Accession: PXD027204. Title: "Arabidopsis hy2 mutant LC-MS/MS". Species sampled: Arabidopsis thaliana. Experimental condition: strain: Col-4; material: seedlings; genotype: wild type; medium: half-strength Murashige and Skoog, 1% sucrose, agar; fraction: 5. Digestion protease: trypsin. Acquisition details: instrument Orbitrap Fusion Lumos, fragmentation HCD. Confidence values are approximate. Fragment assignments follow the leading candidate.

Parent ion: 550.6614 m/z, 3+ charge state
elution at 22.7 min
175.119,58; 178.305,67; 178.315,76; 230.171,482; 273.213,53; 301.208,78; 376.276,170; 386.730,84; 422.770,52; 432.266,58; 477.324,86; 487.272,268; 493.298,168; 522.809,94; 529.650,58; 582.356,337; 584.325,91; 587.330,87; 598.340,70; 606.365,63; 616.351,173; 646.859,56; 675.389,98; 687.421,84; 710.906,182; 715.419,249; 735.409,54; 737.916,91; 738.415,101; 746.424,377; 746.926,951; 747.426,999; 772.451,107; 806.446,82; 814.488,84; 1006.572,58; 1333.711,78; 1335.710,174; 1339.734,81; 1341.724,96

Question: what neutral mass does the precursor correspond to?
1648.962 Da; that is (m/z − 1.00728) times 3.

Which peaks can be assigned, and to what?
- tag ion, 230.171
- a1, 273.213
- b1, 301.208
- y1, 376.276
- b4++, 422.770
- y2, 477.324
- b3, 487.272
- b6++, 522.809
- y6++, 582.356
- b7++, 587.330
- y3, 606.365
- y8++, 675.389
- y4, 735.409
- y5, 806.446

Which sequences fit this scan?
1. [+229.1629]-AADK[+229.1629]AEETK[+229.1629] (0.99)

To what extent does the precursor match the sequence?
Compared with the calculated m/z (550.6608), the error amounts to +1.2 ppm.

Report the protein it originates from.
Late embryogenesis abundant protein (LEA) family protein (AXX17_At5g42430, A0A178UQA5), residues 242 to 250 (not unique: other genes encoding it, 1).

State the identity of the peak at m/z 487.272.
m/z 487.272 corresponds to b3, i.e. the first 3 residues (AAD), charge 1+.

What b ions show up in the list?
b1, b3, b4, b6 and b7.